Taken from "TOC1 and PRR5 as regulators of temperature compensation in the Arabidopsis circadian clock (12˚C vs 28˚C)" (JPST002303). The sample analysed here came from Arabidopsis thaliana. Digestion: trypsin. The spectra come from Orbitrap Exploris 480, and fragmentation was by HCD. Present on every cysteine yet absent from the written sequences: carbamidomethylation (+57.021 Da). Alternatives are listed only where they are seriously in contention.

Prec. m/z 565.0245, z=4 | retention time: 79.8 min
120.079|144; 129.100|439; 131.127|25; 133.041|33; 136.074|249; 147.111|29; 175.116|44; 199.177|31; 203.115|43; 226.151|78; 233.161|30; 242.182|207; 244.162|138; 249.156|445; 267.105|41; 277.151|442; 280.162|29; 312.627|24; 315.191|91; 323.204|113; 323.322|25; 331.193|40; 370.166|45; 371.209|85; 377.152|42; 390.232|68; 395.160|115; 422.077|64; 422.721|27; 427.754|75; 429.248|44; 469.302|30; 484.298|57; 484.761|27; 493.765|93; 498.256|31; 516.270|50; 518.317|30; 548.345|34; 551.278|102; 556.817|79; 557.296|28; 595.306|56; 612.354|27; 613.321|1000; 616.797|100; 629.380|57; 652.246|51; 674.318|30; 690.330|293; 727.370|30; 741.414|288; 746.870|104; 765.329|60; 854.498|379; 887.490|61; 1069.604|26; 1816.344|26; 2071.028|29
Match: EHQPCIIFMDEIDAIGGRR, almost certain, 99%
Calculated monoisotopic mass: 2256.0780 Da; Error: -4.0 ppm; Bonds covered: 11 of 18; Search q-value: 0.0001; Observed mass: 2256.069 Da; Residues the ladder does not order: E1-H2, P4-C5, I12-D13, A14-R18
Peak labels:
y12^2: 690.330
F immonium: 120.079
b3: 395.160
y13^2: 746.870
y10^2: 551.278
y11^2: 616.797
y9^2: 493.765
y6^2: 315.191
y3-NH3: 371.209
b6: 765.329
y6: 629.380
b5: 652.246
y8^2: 429.248
y1: 175.116
b3-H2O: 377.152
b2: 267.105
C(cam) immonium: 133.041
y13^3: 498.256
y7-NH3: 727.370
y6-NH3: 612.354
y9-H2O^2: 484.761